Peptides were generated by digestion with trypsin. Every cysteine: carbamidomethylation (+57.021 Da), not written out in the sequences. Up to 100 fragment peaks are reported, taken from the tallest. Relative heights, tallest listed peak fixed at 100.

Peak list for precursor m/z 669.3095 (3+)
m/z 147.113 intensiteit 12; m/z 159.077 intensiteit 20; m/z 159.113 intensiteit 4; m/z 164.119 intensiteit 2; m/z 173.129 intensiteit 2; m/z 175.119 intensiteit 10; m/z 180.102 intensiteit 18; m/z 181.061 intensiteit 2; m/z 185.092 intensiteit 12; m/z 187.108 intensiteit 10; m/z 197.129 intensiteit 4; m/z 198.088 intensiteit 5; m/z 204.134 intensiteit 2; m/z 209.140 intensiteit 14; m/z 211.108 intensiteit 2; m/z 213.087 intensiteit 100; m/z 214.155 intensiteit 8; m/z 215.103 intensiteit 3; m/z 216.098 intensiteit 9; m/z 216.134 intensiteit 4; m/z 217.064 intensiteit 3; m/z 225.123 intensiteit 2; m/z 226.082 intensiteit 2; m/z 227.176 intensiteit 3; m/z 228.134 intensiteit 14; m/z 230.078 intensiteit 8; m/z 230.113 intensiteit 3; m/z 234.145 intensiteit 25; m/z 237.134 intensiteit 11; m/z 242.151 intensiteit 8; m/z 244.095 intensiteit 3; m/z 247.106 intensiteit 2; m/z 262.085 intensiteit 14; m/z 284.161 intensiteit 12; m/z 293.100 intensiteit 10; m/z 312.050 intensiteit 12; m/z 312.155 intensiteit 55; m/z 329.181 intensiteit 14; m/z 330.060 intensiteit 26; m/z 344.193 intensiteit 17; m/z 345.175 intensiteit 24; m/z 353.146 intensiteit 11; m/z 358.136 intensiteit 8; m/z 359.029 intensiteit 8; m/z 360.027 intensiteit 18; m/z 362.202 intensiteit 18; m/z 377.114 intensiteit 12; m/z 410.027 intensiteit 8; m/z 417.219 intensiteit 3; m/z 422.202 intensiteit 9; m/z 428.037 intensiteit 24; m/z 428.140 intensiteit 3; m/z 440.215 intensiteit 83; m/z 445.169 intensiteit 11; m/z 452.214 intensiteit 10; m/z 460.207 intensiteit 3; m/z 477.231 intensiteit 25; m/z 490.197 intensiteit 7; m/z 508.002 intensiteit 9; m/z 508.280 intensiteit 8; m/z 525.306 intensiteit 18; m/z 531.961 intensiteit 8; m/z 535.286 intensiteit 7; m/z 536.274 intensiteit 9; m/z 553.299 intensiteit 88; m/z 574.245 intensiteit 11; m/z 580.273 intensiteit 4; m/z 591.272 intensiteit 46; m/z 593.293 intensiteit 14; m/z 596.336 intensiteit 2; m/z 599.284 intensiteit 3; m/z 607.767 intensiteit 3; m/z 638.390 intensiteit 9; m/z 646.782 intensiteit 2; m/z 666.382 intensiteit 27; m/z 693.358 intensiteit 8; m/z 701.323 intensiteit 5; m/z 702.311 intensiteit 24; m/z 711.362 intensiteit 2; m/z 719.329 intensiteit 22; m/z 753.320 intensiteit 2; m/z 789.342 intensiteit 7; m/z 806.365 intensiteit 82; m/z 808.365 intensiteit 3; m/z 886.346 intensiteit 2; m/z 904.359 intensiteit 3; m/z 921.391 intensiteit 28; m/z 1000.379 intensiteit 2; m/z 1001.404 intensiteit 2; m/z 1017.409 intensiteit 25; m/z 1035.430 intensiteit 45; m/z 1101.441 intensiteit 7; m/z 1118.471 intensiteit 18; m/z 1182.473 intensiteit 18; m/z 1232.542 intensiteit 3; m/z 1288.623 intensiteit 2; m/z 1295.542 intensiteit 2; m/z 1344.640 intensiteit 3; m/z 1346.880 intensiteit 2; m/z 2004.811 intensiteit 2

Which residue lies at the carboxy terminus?
Residue: lysine (K).

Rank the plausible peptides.
SAPDVQLLM[Oxidation]NDSQNDQSK
Posterior probability: 99%

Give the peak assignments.
147.113 [y1], 159.077 [b2], 216.134 [y2-H2O], 228.134 [a3], 230.113 [y4-H2O++], 234.145 [y2], 312.155 [internal-PDV], 344.193 [y3-H2O], 345.175 [y3-NH3], 353.146 [b4-H2O], 358.136 [internal-QND], 362.202 [y3], 377.114 [internal-M[Oxidation]ND], 440.215 [internal-PDVQ], 445.169 [internal-NDSQ], 452.214 [b5-H2O], 460.207 [y4-NH3], 477.231 [y4], 490.197 [internal-LM[Oxidation]ND], 553.299 [internal-PDVQL], 574.245 [y5-NH3], 580.273 [b6-H2O], 591.272 [y5], 666.382 [internal-PDVQLL], 693.358 [b7-H2O], 701.323 [y6-H2O], 702.311 [y6-NH3], 711.362 [b7], 719.329 [y6], 789.342 [y7-NH3], 806.365 [y7], 904.359 [y8-NH3], 921.391 [y8], 1017.409 [y9-H2O], 1035.430 [y9], 1118.471 [y10-CH4SO], 1182.473 [y10], 1295.542 [y11], 1344.640 [y12-CH4SO]

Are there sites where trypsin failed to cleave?
No.